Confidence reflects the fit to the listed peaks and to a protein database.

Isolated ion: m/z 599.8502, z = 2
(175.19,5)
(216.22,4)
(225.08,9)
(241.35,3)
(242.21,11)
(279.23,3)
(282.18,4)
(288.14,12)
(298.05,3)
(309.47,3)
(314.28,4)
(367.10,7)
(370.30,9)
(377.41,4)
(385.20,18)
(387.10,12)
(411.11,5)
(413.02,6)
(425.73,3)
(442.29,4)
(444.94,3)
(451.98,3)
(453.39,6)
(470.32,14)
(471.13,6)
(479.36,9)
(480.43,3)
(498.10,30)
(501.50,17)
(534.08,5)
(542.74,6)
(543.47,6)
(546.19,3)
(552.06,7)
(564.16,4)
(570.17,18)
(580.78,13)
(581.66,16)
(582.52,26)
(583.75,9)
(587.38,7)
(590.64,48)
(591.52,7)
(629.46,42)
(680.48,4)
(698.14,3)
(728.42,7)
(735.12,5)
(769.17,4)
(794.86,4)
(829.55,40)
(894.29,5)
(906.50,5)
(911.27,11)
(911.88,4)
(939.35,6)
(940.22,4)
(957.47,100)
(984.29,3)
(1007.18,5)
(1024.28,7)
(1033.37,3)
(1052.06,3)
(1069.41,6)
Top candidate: IQQTVQNVLR (prob. 0.99)
Calculated monoisotopic mass: 1197.6830 Da | Precursor mass error: +2.4 ppm | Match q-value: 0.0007 | Source protein: Glucosidase 2 subunit beta (Os01g0276800, Q5NBP9) | Location: 431-440 | Species: Oryza sativa | Residues the ladder does not order: I1-Q2
What each peak is: 175.19 y1; 225.08 b2-NH3; 242.21 b2; 288.14 y2; 370.30 b3; 387.10 y3; 470.32 y8-H2O²⁺; 479.36 y8²⁺; 501.50 y4; 570.17 b5; 590.64 parent-H2O²⁺; 629.46 y5; 728.42 y6; 829.55 y7; 911.27 b8; 957.47 y8

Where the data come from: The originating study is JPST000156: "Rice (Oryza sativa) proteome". Sample source (organism): Oryza sativa. The sample: material: undifferentiated cultured cells; extract: tryptic digest; fraction: SCX flow-through. Enzyme: trypsin. Instrument: LTQ Orbitrap (fragmentation by CID). The fragment scans are low resolution (about ±0.5 m/z).